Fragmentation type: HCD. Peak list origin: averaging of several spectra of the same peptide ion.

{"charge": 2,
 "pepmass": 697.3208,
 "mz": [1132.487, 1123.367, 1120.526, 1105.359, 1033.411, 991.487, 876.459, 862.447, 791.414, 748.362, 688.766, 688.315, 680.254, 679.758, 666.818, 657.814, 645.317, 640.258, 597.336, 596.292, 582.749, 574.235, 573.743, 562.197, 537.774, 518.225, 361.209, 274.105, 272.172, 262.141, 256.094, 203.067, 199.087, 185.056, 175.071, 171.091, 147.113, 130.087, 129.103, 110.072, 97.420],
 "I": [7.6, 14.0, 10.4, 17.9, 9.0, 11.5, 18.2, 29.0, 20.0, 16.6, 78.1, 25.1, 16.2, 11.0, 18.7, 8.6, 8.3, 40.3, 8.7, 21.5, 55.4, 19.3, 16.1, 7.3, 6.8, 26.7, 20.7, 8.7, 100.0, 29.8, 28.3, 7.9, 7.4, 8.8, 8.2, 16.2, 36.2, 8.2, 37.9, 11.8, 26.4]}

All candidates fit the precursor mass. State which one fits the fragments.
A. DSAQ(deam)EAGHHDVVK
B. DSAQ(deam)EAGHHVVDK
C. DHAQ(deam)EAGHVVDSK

Answer: B, DSAQ(deam)EAGHHVVDK.

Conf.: confident, 99%
Fragment ions: 147.11 y1, 262.14 y2, 361.21 y3, 597.34 y5, 791.41 y7, 862.45 y8, 991.49 y9, 1120.53 y10, 596.29 y11(2+), 203.07 b2, 274.11 b3, 1033.41 b10, 1132.49 b11, 129.10 y1-H2O, 130.09 y1-NH3, 185.06 b2-H2O, 256.09 b3-H2O, 175.07 a2, 688.32 p-H2O(2+), 110.07 imm H